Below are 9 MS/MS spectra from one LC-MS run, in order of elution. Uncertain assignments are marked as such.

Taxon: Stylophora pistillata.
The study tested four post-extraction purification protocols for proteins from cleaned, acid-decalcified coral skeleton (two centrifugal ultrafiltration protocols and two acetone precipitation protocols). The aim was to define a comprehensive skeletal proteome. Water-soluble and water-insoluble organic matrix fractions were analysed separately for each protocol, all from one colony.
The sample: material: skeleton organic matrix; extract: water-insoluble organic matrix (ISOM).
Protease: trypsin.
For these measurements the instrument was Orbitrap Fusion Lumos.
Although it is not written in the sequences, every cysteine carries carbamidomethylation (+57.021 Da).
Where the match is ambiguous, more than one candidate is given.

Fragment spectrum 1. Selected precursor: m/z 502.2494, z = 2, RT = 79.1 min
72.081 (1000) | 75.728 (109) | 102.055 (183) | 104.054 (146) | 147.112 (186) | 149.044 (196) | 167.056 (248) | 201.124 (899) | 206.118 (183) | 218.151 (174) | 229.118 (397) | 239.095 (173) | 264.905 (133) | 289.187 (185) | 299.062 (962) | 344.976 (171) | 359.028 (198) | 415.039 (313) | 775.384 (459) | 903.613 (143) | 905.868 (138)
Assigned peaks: immonium V (72.08) | a1 (102.06) | y1 (147.11) | a2 (201.12) | y2 (218.15) | b2 (229.12) | y3 (289.19)
Proposed peptide: EVNPGTDAAK at M+2 [low] / VEEADELAK [very low]
The fragments do not clearly separate these candidates.

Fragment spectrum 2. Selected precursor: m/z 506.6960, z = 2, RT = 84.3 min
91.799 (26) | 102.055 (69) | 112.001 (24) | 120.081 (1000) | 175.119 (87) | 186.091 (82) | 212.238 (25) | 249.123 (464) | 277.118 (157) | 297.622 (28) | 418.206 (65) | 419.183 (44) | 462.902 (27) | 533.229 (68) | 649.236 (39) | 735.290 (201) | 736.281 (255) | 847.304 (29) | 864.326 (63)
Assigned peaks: -
Proposed peptide: none found

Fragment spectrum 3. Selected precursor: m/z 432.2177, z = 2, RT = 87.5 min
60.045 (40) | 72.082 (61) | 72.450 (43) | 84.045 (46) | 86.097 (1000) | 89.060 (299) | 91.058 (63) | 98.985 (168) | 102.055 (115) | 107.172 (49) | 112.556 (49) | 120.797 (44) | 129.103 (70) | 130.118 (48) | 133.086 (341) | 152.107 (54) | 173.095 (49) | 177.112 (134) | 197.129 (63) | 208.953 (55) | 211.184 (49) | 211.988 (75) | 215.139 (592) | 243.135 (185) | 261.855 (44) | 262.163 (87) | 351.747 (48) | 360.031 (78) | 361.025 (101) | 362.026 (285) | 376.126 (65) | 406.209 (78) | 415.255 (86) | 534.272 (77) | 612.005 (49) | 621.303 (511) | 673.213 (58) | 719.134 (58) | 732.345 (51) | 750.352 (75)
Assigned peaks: immonium S (60.05) | immonium V (72.08) | immonium E-H2O (84.05) | immonium L/I (86.10) | immonium E (102.06) | y1-H2O (129.10) | a2 (215.14) | b2 (243.14) | int(SGAC) (376.13) | y3 (406.21) | y5 (534.27) | y6 (621.30) | y7 (750.35)
Proposed peptide: LESGACVK [high]
Modified residues: only the fixed ones | Intensity explained: 54% | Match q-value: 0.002 | Residues whose order the peaks leave open: G4-A5, C6-K8

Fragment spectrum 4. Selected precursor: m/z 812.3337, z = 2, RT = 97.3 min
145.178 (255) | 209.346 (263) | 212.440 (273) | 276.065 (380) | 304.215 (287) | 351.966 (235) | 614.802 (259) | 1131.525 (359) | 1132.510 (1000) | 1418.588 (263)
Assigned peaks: b2 (276.07) | y11 (1132.51)
Proposed peptide: DCTNPPPSN(deam)GGAFCK at M+1 [low] / DCTN(deam)PPPSNGGAFCK at M+1 [very low]

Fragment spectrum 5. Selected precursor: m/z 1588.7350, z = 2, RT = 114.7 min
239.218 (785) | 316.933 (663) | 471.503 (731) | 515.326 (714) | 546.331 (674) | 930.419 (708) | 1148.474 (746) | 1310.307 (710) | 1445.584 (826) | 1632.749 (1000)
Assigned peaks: -
Proposed peptide: unknown

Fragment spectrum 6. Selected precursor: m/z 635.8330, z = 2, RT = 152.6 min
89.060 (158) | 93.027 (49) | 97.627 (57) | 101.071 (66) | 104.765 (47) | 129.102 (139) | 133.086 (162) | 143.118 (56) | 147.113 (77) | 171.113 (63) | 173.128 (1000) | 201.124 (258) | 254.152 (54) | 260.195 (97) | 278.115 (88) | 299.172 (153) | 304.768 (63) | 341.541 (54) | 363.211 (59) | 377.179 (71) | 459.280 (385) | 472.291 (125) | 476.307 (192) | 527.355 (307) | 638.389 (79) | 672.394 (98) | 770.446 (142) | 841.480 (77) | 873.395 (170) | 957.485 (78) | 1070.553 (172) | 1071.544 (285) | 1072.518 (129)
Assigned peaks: immonium Q (101.07) | y1-H2O (129.10) | int(GL-CO) (143.12) | y1 (147.11) | int(GL) (171.11) | a2 (173.13) | b2 (201.12) | y2 (260.20) | y5 (527.36) | y6-NH3 (638.39) | y7 (770.45) | y8 (841.48) | y10 (1070.55)
Proposed peptide: TVDNAN(deam)QPGLLK [high] / TVDNANQ(deam)PGLLK [very low]
These differ only in where the modification sits.
Modified residues: deamidation on N6 | Intensity explained: 51% | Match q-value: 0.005 | From protein: CUB domain-containing protein (AWC38_SpisGene1633, A0A2B4SXD0) | Residues whose order the peaks leave open: T1-V2, D3-N4, N6-Q7, P8-L10

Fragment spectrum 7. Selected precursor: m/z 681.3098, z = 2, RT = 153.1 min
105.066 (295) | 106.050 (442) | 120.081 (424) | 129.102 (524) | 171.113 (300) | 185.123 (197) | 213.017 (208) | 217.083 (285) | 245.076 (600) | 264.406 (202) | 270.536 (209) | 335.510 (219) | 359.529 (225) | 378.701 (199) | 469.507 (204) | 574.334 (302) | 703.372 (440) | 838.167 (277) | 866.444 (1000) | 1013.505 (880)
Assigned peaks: immonium F (120.08) | y5 (574.33) | y6 (703.37) | y7 (866.44) | y8 (1013.51)
Proposed peptide: SNM(ox)FYEQSLAR [high]
Modified residues: oxidation on M3 | Intensity explained: 41% | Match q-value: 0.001 | From protein: Apolipophorin (2, A0A2B4RUI0) | Residues whose order the peaks leave open: S1-M3, Q7-R11

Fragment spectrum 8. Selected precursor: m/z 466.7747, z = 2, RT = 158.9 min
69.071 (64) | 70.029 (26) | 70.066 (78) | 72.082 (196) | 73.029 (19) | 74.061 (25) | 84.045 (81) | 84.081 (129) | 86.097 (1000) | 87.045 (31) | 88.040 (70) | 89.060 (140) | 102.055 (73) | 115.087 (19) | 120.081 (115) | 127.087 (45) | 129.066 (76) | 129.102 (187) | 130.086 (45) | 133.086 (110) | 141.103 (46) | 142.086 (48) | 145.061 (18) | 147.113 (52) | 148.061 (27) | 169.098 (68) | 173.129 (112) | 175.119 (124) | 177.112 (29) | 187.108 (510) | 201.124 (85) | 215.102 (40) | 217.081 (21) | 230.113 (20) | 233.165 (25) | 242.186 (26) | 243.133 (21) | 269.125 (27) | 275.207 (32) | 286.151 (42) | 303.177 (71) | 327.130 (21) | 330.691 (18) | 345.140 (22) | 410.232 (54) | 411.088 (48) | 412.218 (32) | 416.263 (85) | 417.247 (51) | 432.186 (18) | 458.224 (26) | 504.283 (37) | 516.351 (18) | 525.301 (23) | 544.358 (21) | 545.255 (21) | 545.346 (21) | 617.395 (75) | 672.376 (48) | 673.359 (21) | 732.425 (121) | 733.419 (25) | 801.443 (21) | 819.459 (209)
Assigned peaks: immonium T (74.06) | immonium Q-NH3 (84.05) | immonium K-NH3 (84.08) | immonium L/I (86.10) | y1-H2O (129.10) | y1-NH3 (130.09) | y1 (147.11) | a2 (173.13) | b2 (201.12) | y2 (275.21) | int(N(deam)TQ-H2O) (327.13) | int(N(deam)TQ) (345.14) | y7(2+) (410.23) | int(N(deam)TQL) (458.22) | y4 (516.35) | b5 (545.26) | y5 (617.40) | y6 (732.43) | y7-H2O (801.44) | y7 (819.46)
Proposed peptide: ISN(deam)TQLKK [very high]
Modified residues: deamidation on N3 | Intensity explained: 47% | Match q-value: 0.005 | From protein: carbonic anhydrase (CA2, C0IX24) | Residues whose order the peaks leave open: none

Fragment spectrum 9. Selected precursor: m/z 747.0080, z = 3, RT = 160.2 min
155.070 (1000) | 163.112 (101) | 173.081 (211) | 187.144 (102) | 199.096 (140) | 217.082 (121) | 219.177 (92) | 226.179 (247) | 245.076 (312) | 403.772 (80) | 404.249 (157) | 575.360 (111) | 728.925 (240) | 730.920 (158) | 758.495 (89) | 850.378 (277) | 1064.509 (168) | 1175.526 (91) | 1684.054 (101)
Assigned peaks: a2 (217.08) | b2 (245.08)
Proposed peptide: DEKKENM(ox)PSNTMDISEQPK at M+2 [very low] / DEKKENMPSNTM(ox)DISEQPK at M+2 [very low] / DEKKENMPSNTMDISEQP(ox)K at M+2 [very low] / DEKKENMP(ox)SNTMDISEQPK at M+2 [very low]
These differ only in where the modification sits.